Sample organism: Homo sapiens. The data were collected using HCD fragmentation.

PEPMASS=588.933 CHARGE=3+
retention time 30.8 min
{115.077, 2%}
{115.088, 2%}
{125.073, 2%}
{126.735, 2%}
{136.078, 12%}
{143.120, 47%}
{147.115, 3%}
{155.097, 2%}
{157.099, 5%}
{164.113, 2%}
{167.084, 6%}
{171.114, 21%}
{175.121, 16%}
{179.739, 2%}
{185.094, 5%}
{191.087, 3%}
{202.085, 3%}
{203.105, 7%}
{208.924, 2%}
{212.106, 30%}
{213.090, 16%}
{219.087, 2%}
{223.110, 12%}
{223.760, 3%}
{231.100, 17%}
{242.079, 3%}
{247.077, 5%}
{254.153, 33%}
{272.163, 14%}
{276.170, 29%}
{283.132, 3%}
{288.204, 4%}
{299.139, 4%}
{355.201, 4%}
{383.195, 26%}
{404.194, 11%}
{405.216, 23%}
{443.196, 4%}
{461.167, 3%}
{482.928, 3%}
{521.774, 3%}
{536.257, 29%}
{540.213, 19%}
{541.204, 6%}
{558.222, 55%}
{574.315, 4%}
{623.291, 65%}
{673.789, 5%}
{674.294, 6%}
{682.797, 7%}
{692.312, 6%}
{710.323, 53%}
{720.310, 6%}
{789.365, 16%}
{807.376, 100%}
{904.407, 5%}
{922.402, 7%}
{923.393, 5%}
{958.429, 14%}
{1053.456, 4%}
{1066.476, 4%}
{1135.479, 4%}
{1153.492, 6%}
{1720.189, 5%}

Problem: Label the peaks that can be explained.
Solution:
y1: 175.121
y2: 276.170
y3: 405.216
y4: 536.257
y5: 623.291
y6: 710.323
y7: 807.376
y7(2+): 404.194
y8: 922.402
y10: 1066.476
y11: 1153.492
y13(2+): 682.797
b2: 171.114
b3: 272.163
b10: 958.429
y6-H2O: 692.312
y7-H2O: 789.365
y8-H2O: 904.407
y11-H2O: 1135.479
y13-H2O(2+): 673.789
y13-NH3(2+): 674.294
b3-H2O: 254.153
b4-H2O: 383.195
a2: 143.120
internal PS-CO: 157.099
internal PS-H2O: 167.084
internal PS: 185.094
internal NS: 202.085
internal TE-CO: 203.105
internal PN: 212.106
internal DP: 213.090
internal TE: 231.100
internal PNS: 299.139
internal PNSGS: 443.196
internal PNSGSD: 558.222

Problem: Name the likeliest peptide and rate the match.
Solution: GLTEPNSGSDPSSMETR
How sure: near certain

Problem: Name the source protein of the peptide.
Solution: Glutaryl-CoA dehydrogenase, mitochondrial (GCDH, Q92947), residues 178 to 194.